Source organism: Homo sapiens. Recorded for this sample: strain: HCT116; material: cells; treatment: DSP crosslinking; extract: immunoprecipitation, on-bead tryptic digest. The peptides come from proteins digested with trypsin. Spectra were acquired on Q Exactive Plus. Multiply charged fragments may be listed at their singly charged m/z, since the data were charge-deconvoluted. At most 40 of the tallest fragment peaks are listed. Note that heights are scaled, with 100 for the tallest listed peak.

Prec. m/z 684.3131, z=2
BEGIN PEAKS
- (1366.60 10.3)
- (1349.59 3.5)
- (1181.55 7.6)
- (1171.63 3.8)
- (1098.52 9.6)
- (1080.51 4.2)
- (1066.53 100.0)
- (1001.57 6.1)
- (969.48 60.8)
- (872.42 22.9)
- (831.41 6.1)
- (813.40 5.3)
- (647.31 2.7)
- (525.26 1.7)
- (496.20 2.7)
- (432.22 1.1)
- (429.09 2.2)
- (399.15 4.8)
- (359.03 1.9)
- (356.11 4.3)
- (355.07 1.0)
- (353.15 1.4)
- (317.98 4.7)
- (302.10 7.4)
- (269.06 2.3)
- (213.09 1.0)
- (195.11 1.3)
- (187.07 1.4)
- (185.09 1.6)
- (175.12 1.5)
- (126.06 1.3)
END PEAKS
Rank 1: ADDPPPQSQQER - 0.99
Mods: none
Molecular formula: C55H86N18O23
Calculated monoisotopic mass: 1366.6113 Da
Intensity explained: 76%
Bonds covered: 7 of 11
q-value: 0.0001
Protein's organism: Homo sapiens
Observed mass: 1366.612 Da
What each peak is: y(1) 175.12, int DP-28 185.09, b(2) 187.07, int PP 195.11, int DP 213.09, b(3) 302.10, b(4) 399.15, y(3) 432.22, b(5) 496.20, y(9)-17^2 525.26, y(5) 647.31, y(7) 872.42, y(8) 969.48, y(9) 1066.53, y(10) 1181.55